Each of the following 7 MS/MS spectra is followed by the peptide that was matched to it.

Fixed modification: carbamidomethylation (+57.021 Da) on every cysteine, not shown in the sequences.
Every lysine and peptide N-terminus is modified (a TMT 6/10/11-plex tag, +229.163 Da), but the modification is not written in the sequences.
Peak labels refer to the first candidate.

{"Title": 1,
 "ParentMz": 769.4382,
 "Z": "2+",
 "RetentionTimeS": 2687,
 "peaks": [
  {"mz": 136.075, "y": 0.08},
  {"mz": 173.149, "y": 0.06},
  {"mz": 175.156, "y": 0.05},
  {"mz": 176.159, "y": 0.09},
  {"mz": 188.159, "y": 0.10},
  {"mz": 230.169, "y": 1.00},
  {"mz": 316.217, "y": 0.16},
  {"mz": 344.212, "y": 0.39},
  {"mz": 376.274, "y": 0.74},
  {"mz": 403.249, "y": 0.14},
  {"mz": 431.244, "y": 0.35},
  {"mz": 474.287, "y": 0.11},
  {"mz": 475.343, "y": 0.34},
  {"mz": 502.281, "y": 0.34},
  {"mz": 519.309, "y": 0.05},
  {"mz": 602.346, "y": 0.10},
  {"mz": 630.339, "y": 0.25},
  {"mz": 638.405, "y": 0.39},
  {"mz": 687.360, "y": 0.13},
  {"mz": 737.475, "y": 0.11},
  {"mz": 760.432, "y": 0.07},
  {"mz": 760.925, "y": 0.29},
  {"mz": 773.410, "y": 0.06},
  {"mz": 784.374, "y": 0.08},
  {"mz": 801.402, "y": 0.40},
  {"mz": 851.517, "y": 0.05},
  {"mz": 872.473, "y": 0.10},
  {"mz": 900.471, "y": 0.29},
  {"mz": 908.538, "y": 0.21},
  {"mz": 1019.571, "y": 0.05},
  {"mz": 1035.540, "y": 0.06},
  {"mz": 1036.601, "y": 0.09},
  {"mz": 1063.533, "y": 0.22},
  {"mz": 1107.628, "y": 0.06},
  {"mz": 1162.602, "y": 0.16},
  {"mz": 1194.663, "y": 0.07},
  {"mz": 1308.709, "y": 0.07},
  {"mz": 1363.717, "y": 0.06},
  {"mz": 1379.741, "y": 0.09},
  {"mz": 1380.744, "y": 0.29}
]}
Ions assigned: y1 +K at 376.274, y2 +V at 475.343, y3 +Y at 638.405, y4 +V at 737.475, y5 +N at 851.517, y6 +G at 908.538, y7 +Q at 1036.601, y8 +A at 1107.628, y9 +S at 1194.663, b1 +N at 344.212, b2 +S at 431.244, b3 +A at 502.281, b4 +Q at 630.339, b5 +G at 687.360, b6 +N at 801.402, b7 +V at 900.471, b8 +Y at 1063.533, b9 +V at 1162.602, y7-17 at 1019.571, b6-17 at 784.374, a1 at 316.217, a2 at 403.249, a3 at 474.287, a4 at 602.346, a6 at 773.410, a7 at 872.473, a8 at 1035.540, p-18^2 at 760.432, p-17^2 at 760.925, imm. Y at 136.075, cleaved tag at 230.169
Proposed sequence: NSAQGNVYVK, near certain, 99%
Formula: C62[13C]8H114N16[15N]2O20; Protein match: RNA-binding protein 39 (Rbm39, Q8VH51); Residues: 468-477; Order not fixed by the main ion series: none

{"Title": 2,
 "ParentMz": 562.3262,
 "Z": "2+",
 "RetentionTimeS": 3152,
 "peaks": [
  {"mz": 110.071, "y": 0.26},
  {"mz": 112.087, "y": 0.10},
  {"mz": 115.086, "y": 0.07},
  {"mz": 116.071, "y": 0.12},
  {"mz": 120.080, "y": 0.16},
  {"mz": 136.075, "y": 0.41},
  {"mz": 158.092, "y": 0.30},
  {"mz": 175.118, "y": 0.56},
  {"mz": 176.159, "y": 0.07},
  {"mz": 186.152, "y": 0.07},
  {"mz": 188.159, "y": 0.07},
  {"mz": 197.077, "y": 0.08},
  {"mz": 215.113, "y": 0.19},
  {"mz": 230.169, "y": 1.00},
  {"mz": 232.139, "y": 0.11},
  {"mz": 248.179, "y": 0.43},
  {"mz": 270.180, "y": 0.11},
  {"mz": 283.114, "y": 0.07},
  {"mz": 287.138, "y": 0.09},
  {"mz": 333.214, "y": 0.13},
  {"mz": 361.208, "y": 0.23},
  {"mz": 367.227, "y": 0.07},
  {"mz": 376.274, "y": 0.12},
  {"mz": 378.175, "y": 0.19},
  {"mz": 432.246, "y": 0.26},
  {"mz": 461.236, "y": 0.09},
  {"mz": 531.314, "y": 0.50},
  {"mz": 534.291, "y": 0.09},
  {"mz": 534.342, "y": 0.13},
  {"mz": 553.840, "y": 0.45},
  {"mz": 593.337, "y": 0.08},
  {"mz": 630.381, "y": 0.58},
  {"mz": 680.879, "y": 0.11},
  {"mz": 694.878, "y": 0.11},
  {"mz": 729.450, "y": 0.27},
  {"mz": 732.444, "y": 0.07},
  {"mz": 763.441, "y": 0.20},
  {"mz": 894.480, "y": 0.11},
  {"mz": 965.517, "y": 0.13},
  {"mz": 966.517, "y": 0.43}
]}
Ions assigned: y1 +R at 175.118, y2 +G at 232.139, y5 +VVY at 593.337, y7 +AV at 763.441, b1 +M at 361.208, b2 +A at 432.246, b3 +V at 531.314, b4 +V at 630.381, b5 +V at 729.450, y1-17 at 158.092, y2-17 at 215.113, y3-17 at 378.175, a1 at 333.214, int AVV at 270.180, imm. R-17 at 112.087, imm. Y at 136.075, cleaved tag at 230.169
Proposed sequence: MAVVVYGR, near certain, 99%
Formula: C48[13C]4H87N12[15N]O12S; Protein match: Interferon-activable protein 203 (Ifi203, O35368); Residues: 342-349; Order not fixed by the main ion series: none

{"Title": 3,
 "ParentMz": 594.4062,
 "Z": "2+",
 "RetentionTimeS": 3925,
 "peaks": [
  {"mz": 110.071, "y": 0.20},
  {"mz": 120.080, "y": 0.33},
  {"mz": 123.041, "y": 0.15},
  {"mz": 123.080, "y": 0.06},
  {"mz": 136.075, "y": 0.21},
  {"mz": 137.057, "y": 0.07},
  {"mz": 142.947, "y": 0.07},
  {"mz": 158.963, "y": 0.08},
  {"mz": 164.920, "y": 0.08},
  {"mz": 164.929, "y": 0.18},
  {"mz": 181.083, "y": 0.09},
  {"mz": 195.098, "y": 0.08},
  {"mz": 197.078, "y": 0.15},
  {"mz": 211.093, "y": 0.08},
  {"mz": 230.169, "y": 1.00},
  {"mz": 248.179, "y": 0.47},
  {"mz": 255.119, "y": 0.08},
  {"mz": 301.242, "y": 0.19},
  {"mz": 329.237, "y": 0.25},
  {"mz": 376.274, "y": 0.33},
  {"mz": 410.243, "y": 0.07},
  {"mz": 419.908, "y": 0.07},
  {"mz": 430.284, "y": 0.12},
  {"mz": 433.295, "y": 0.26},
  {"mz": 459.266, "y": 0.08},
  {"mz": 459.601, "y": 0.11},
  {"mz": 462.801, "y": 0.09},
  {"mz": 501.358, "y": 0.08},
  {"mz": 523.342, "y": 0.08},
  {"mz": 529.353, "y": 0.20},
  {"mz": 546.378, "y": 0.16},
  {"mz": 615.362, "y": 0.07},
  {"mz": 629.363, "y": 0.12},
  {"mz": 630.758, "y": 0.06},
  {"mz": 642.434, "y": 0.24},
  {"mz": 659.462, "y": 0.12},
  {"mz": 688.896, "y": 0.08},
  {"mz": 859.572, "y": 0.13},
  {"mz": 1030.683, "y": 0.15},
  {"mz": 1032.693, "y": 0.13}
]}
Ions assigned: y1 +K at 376.274, y2 +G at 433.295, y3 +L at 546.378, y4 +L at 659.462, y6 +TV at 859.572, b1 +V at 329.237, b2 +T at 430.284, b3 +V at 529.353, b4 +L at 642.434, a1 at 301.242, a3 at 501.358, cleaved tag at 230.169
Proposed sequence: VTVLLGK, near certain, 98%
Formula: C50[13C]8H104N10[15N]2O13; Protein match: Protein NLRC5 (Nlrc5, C3VPR6); Residues: 224-230; Order not fixed by the main ion series: none

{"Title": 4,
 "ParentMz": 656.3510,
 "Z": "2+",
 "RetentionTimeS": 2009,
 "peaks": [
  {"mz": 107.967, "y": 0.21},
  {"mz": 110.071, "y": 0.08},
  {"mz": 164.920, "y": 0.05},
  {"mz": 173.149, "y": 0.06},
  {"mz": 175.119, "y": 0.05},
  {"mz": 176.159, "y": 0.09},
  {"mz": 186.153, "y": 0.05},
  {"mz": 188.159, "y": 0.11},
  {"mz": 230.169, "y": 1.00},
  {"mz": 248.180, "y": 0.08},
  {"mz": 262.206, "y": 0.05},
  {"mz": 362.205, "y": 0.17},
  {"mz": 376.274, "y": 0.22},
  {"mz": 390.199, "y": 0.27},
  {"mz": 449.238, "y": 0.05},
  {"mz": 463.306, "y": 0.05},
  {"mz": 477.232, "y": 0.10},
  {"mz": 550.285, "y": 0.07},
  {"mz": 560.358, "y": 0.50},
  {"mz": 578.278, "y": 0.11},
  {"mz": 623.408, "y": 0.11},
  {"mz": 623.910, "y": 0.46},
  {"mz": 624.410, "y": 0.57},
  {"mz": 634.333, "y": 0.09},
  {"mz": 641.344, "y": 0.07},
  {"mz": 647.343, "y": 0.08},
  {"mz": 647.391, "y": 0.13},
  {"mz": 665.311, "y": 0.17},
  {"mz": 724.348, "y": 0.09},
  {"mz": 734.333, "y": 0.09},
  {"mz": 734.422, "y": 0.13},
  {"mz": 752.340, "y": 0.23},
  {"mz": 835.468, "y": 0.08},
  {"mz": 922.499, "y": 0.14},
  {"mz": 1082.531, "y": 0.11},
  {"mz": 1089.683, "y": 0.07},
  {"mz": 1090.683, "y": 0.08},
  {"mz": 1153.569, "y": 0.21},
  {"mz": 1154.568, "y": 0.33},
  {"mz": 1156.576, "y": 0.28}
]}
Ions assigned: y1 +K at 376.274, y2 +S at 463.306, y3 +P at 560.358, y4 +S at 647.391, y5 +S at 734.422, y6 +T at 835.468, y7 +S at 922.499, b1 +C at 390.199, b2 +S at 477.232, b3 +T at 578.278, b4 +S at 665.311, b5 +S at 752.340, b5-18 at 734.333, a1 at 362.205, a2 at 449.238, a3 at 550.285, a5 at 724.348, p-18^2 at 647.343, cleaved tag at 230.169
Proposed sequence: CSTSSPSK, near certain, 99%
Formula: C48[13C]8H96N12[15N]2O19S; Protein match: Centrosomal protein of 170 kDa (Cep170, Q6A065); Residues: 959-966; Order not fixed by the main ion series: none

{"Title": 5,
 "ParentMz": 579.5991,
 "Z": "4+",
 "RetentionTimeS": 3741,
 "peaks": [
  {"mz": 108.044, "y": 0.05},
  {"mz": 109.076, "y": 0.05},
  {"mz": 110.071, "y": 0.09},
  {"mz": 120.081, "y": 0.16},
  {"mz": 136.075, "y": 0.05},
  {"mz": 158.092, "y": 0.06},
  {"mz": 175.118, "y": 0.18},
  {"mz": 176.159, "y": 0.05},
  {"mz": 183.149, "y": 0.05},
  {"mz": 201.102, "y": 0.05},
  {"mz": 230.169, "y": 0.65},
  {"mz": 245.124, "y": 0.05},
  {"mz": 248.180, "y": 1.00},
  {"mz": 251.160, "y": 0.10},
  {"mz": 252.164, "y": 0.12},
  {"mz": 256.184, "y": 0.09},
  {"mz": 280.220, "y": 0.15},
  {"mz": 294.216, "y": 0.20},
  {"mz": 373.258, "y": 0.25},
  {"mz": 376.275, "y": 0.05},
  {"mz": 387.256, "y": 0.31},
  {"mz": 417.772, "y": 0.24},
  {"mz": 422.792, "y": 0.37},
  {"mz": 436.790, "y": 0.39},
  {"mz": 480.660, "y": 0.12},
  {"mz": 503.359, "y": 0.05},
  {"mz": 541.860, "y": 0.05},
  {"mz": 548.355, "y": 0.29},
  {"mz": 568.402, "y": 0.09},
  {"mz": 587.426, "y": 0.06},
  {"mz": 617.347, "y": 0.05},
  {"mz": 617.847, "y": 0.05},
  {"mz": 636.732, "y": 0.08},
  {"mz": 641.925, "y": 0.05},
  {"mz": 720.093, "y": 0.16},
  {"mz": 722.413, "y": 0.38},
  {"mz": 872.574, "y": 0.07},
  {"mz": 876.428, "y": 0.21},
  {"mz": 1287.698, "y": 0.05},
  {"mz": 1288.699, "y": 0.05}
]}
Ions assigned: y1 +R at 175.118, y8 at 876.428, y9^2 +K at 617.347, y11^2 +PI at 722.413, b1 +K at 587.426, b1^2 at 294.216, b2^2 +W at 387.256, b3 +V at 872.574, b3^2 at 436.790, b5^2 +PI at 541.860, b6^3 +K at 480.660, y1-17 at 158.092, y2-17 at 245.124, int PIK at 568.402, imm. F at 120.081, cleaved tag at 230.169, y9^2 13C at 617.847
Proposed sequence: KWVPIKPGQQGFSR, very likely, 90%
Formula: C100[13C]12H178N25[15N]3O24; Protein match: Ena/VASP-like protein (Evl, P70429); Residues: 22-35; Order not fixed by the main ion series: P4-I5, P7-S13

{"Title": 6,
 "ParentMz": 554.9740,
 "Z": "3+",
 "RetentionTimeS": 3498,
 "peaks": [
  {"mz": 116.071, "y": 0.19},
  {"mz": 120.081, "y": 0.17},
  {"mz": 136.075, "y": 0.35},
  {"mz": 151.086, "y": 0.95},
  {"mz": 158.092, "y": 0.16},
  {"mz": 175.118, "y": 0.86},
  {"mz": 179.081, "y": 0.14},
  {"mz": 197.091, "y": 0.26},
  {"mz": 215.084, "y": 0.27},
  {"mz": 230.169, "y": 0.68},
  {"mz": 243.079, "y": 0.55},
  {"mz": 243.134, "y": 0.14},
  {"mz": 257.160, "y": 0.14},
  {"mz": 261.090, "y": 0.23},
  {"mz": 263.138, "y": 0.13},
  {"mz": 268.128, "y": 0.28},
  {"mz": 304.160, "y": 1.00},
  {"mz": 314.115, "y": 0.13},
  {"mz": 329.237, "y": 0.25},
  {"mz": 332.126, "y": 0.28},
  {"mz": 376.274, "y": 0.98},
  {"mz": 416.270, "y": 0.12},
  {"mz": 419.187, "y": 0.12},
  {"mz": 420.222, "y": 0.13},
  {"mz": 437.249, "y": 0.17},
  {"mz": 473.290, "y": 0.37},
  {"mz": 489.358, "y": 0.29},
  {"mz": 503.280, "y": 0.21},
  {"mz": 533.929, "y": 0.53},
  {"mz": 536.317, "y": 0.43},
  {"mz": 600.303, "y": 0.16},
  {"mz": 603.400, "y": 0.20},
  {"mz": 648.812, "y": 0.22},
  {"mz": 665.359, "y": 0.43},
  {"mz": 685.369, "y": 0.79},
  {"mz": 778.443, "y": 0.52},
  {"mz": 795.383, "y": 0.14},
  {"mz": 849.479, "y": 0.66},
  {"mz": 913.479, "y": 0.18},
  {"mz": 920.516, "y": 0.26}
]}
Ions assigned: y1 +K at 376.274, y2 +L at 489.358, y3 +N at 603.400, b1 +V at 329.237, b2 +S at 416.270, b3 +G at 473.290, b5 +PD at 685.369, b7 +LD at 913.479, cleaved tag at 230.169
Proposed sequence: VSGPDLDM[Oxidation]NLK, near certain, 99%
Formula: C66[13C]8H125N15[15N]2O23S; Protein match: AHNAK nucleoprotein (Ahnak, E9Q616); Residues: 5077-5087; Order not fixed by the main ion series: P4-D5, L6-D7

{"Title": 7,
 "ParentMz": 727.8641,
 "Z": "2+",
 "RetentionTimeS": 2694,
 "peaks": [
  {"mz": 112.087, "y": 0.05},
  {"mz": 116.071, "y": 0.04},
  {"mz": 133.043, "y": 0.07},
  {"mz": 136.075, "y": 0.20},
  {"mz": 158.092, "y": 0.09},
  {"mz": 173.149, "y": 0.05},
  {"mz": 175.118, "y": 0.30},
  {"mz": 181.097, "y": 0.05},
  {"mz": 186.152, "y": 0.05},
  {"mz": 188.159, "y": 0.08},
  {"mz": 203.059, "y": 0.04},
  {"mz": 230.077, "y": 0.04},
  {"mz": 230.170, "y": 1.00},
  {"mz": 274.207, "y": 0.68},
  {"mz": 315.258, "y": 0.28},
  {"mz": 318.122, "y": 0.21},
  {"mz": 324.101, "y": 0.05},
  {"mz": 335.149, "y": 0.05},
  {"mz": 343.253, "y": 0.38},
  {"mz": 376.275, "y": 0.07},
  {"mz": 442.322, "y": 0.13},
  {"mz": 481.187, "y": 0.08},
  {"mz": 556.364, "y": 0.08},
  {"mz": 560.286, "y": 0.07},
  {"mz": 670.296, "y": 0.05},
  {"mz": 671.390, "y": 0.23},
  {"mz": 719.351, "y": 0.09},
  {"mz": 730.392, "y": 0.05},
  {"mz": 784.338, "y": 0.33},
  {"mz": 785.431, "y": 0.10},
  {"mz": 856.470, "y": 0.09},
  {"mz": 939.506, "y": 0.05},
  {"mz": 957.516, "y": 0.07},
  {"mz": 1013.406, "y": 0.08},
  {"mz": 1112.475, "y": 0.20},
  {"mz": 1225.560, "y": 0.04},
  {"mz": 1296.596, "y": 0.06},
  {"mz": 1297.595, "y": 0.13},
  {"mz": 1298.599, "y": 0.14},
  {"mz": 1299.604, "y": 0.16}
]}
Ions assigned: y1 +R at 175.118, y2 +C at 335.149, y5 +ATY at 670.296, y6 +N at 784.338, y8 +ND at 1013.406, y9 +V at 1112.475, b1 +I at 343.253, b2 +V at 442.322, b3 +N at 556.364, b4 +D at 671.390, b5 +N at 785.431, b6 +A at 856.470, b7 +T at 957.516, y1-17 at 158.092, y2-17 at 318.122, y3-17 at 481.187, b7-18 at 939.506, a1 at 315.258, p-17^2 at 719.351, int ND at 230.077, int YC at 324.101, imm. R-17 at 112.087, imm. C(cam) at 133.043, imm. Y at 136.075, cleaved tag at 230.170
Proposed sequence: IVNDNATYCR, near certain, 99%
Formula: C58[13C]4H100N17[15N]O20S; Protein match: Nucleolar protein 56 (Nop56, Q9D6Z1); Residues: 203-212; Order not fixed by the main ion series: none

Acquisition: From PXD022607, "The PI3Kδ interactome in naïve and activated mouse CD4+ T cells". Origin (species): Mus musculus. The sample: material: CD4+ T cell blasts; extract: streptavidin affinity purification; mixed: p110δ-AviTag vs control pull-down, unstimulated vs TCR-stimulated. The protease here was trypsin. Tandem mass spectra were obtained on Q Exactive Plus by means of HCD fragmentation.